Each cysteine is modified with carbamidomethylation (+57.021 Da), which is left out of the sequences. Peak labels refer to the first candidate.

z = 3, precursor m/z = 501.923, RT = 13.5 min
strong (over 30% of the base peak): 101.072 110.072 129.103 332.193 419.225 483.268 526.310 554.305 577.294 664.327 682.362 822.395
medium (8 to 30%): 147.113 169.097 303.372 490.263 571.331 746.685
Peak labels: 147.113 [y1 +K], 332.193 [y4 +GGA], 419.225 [y5 +S], 490.263 [y6 +A], 577.294 [y7 +S], 664.327 [y8 +S], 822.395 [y10 +SA], 483.268 [b5], 554.305 [b6 +A], 682.362 [b7 +Q], 129.103 [y1-18], 526.310 [a6], 169.097 [int. PA], 101.072 [imm Q]
Assignment: RPASAAQSASSASGGAK
Certainty: 99%
PTMs: none
Formula: C59H102N22O24
Intensity explained: 87%
Backbone bonds with an ion: 9 of 16
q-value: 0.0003
Residues the ladder does not order: R1-A5, S8-A9, G14-A16

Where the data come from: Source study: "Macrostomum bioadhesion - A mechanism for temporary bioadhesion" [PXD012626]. This one is from Macrostomum lignano. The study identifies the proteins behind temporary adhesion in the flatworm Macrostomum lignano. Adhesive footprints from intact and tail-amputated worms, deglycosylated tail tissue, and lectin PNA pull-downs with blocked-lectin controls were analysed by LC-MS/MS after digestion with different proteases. Experimental condition: strain: DV1; material: tail tissue; extract: deglycosylated. Protein digestion was performed with trypsin. The instrument in this experiment was Q Exactive; ions were fragmented by HCD.